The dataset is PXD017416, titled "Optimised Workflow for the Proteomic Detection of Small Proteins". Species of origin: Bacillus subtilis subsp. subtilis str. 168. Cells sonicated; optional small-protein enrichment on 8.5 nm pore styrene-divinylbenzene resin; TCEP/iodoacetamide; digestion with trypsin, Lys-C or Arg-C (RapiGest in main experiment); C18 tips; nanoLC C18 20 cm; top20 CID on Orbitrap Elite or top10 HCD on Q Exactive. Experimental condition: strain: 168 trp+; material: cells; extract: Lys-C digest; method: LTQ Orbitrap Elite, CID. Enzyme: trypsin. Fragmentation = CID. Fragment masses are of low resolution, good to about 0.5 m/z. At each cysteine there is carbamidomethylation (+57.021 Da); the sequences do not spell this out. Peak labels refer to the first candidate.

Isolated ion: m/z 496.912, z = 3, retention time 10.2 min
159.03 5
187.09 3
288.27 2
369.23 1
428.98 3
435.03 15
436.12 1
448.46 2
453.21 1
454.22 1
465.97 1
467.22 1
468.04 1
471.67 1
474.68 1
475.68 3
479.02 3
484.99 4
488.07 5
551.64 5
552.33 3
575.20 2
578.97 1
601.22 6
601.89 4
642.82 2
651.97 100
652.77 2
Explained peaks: 488.07: y4; 551.64: y9++; 601.22: y10++ +V; 651.97: y11++ +T; 435.03: y11+++; 187.09: b2 +SV; 159.03: a2
Possible identities:
1. SVTVCHTESGQRK (confidence 99%)
Explained intensity: 77%
Backbone bonds with an ion: 4 of 12
Species: Bacillus subtilis
Neutral mass: 1487.714 Da